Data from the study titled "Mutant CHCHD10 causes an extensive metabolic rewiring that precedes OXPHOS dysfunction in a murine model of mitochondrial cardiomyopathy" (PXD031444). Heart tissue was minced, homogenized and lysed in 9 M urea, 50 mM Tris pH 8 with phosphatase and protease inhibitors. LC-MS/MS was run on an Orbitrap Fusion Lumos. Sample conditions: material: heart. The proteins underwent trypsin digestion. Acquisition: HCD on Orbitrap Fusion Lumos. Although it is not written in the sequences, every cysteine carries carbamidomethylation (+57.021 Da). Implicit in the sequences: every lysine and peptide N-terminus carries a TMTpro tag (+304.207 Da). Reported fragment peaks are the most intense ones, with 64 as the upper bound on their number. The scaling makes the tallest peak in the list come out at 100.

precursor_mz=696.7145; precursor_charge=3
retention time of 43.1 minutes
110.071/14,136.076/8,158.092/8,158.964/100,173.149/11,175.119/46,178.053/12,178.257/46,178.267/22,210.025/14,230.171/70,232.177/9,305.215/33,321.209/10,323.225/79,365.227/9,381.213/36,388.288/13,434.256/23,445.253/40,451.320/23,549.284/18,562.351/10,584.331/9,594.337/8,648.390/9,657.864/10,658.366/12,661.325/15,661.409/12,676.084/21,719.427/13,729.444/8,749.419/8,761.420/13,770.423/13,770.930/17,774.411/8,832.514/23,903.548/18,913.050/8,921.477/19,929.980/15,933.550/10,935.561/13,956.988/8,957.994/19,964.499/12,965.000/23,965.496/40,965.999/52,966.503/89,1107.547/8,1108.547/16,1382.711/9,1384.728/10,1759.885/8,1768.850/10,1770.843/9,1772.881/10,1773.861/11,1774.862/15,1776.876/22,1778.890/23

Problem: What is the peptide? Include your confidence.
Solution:
  EDKGEFLSEGGGVR (0.99)

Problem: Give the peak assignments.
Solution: 158.09 y1-NH3, 175.12 y1, 305.22 cleaved tag, 434.26 b1, 445.25 y5, 549.28 b2, 584.33 b5++, 657.86 b6++, 658.37 b6++ 13C, 661.33 y7, 749.42 b8-NH3++, 761.42 y12-H2O++, 770.42 y12++, 770.93 y12++ 13C, 774.41 y8, 921.48 y9, 1107.55 y11

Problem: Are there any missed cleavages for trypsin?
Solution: After K3; 1 in total.